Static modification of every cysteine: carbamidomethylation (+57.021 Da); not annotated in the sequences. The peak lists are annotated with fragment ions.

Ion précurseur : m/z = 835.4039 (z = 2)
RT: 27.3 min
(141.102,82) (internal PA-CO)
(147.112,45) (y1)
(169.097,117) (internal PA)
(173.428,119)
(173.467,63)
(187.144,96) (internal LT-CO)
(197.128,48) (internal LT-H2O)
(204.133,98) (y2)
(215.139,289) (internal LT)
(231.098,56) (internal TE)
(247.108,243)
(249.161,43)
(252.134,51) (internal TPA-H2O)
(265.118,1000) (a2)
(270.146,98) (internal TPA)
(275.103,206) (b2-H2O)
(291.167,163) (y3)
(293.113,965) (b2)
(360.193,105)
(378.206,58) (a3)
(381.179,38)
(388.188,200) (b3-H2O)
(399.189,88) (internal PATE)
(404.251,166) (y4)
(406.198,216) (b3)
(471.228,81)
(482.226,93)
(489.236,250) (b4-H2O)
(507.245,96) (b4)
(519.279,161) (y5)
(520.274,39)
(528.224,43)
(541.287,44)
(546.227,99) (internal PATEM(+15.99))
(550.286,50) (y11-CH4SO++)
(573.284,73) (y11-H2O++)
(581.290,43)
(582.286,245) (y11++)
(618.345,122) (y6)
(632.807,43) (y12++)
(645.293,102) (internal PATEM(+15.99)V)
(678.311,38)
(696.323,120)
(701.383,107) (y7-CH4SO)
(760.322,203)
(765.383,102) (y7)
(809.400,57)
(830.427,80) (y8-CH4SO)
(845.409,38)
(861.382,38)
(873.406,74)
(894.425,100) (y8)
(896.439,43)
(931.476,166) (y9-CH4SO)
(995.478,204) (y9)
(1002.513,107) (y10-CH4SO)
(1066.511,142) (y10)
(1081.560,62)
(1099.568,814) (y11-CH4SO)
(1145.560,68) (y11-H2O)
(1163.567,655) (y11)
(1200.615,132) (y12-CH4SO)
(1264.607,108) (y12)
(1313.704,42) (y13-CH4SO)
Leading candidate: EYLTPATEM(+15.99)VDLSGK
Chance of being right: 99%
Monoisotopic mass: 1668.7917 Da
Precursor error: +1.0 ppm
Cleavages seen: 13 of 14
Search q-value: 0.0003
Residues the ladder does not order: E1-Y2

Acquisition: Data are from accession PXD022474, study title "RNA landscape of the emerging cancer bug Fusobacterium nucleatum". Source organism: Fusobacterium nucleatum subsp. nucleatum ATCC 23726. Conditions of this sample: strain: ATCC 23726. Cleaved with trypsin. Fragment spectra were generated by HCD and measured on Orbitrap Fusion.